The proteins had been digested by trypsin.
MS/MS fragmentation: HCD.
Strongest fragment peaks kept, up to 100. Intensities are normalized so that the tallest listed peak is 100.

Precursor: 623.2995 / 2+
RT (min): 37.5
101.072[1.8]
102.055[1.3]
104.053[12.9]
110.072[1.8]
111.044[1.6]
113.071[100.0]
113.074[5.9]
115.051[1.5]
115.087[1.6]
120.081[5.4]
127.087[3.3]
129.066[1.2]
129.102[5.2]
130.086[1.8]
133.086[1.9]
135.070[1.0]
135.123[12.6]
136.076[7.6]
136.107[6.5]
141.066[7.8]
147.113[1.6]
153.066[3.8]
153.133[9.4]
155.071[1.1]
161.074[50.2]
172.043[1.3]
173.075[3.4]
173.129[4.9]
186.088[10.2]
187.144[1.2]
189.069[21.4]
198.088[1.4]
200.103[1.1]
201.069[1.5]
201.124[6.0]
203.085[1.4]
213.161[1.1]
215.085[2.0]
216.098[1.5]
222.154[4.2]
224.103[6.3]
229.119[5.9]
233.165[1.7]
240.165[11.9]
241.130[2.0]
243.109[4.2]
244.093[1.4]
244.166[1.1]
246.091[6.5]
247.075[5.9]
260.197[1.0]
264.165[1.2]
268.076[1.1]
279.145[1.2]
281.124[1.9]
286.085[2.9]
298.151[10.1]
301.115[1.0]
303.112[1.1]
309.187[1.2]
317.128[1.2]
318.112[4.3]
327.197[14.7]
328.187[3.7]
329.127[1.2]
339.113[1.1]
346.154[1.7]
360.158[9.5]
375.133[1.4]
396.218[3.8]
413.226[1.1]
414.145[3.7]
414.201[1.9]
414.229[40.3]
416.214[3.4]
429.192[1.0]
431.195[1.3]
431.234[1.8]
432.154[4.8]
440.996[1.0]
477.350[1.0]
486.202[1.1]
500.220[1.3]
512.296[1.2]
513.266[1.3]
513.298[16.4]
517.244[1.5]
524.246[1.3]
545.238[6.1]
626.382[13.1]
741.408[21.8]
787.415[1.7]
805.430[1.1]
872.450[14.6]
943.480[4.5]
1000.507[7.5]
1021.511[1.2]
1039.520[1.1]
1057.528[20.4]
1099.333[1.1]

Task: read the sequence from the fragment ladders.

Precursor at m/z 623.2995 and 2+, hence neutral mass 1244.584 Da.

With water plus a proton (19.018) as the starting point, the y ladder from the C-terminus reads:
y1 153.133: +134.115 = K(+6.02)
y2 240.165: +87.032 = S
y3 327.197: +87.032 = S
y4 414.229: +87.032 = S
y5 513.298: +99.069 = V
y6 626.382: +113.084 = L/I
y7 741.408: +115.026 = D
y8 872.450: +131.042 = M
y9 943.480: +71.030 = A
y10 1000.507: +57.027 = G
y11 1057.528: +57.021 = G
Remainder from the last y ion to MH+: 188.06 = perhaps G + M, or S + T (order unknown)

b ions read from the N-terminal end; the starting point is a proton (1.007):
b2 189.069: +188.062 = perhaps G + M, or S + T (order unknown)
b3 246.091: +57.022 = G
b4 303.112: +57.021 = G

Partial sequence: <gap 188.062>GGAMDLVSSSK[Label:13C(6)]. I and L are not distinguished.

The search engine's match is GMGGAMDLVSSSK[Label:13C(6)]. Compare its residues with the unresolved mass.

188.062: GM, 188.062 by calculation
Total: 1244.584 Da calculated, 1244.584 Da from the precursor.

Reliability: 99%
Identified fragments: 161.074 a2, 414.229 y4, 741.408 y7, 189.069 b2, 1057.528 y11, 513.298 y5, 327.197 y3, 872.450 y8, 626.382 y6, 104.053 immonium M, 135.123 y1-H2O, 240.165 y2, 186.088 internal GGA, 360.158 internal MDL, 153.133 y1, 1000.507 y10, 136.107 y1-NH3, 246.091 b3, 201.124 internal DL-CO, 247.075 internal MD, 229.119 internal DL, 943.480 y9, 318.112 internal AMD, 222.154 y2-H2O, 396.218 y4-H2O, 328.187 internal DLV, 101.072 internal GA-CO, 115.051 internal GG, 375.133 internal GAMD, 203.085 internal AM, 431.195 internal AMDL, 317.128 internal MGGA, 129.066 internal GA, 309.187 y3-H2O, 1039.520 y11-H2O, 303.112 b4, 213.161 internal LV